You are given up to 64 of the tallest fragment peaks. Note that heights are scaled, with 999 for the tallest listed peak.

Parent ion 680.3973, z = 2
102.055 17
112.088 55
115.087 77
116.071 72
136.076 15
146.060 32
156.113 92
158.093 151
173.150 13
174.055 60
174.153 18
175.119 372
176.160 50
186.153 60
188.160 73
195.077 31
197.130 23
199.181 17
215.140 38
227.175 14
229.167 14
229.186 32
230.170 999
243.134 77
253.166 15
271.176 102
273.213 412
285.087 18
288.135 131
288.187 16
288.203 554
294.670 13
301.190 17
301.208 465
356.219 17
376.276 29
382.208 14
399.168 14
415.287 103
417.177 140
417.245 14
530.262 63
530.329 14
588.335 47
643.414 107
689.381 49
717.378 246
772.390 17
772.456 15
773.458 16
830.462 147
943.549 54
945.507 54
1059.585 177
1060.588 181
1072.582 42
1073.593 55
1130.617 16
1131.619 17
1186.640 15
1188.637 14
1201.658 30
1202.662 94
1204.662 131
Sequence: [+229.1629]-APW[+3.9949]ELLELR
Match confidence: 0.90
Modifications: a TMT 6/10/11-plex tag on the N-terminus and oxidation to kynurenine on W3; Elemental formula: C60[13C]4H103N14[15N]O17; Theoretical neutral mass: 1358.7761 Da; Error: +2.9 ppm; Bond coverage: 7 of 8; Protein match: Tyrosine--tRNA ligase, cytoplasmic (Yars1, Q91WQ3); Residues: 85-93; Species: Mus musculus; Order not fixed by the main ion series: P2-W3
Peak identities: 102.055 immonium E, 112.088 immonium R-17, 158.093 y(1)-17, 175.119 y(1), 199.181 internal LL-28, 215.140 internal EL-28, 227.175 internal LL, 230.170 intact tag, 243.134 internal EL, 271.176 y(2)-17, 273.213 a(1), 288.135 internal PW[+3.9949], 288.203 y(2), 301.208 b(1), 356.219 internal ELL, 399.168 internal PW[+3.9949]E-18, 417.177 internal PW[+3.9949]E, 417.245 y(3), 530.262 internal PW[+3.9949]EL, 530.329 y(4), 588.335 b(3), 643.414 y(5), 689.381 a(4), 717.378 b(4), 772.390 internal PW[+3.9949]ELLE, 772.456 y(6), 830.462 b(5), 943.549 b(6), 945.507 y(7)-17, 1059.585 y(8), 1060.588 y(8) iso1, 1072.582 b(7), 1073.593 b(7) iso1

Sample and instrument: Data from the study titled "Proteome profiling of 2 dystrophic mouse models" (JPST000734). Sample source (organism): Mus musculus. Sample conditions: strain: C57BL/6 background; material: tibialis anterior muscle; health: mixed: healthy and Duchenne muscular dystrophy models; time: 80 weeks of age; multiplexed genotypes: wild type, mdx, mdx52 (3 mice each); fraction: IEF fraction 47. The enzyme used for digestion was trypsin. The peptide ions were fragmented by HCD; the mass spectrometer was Q Exactive.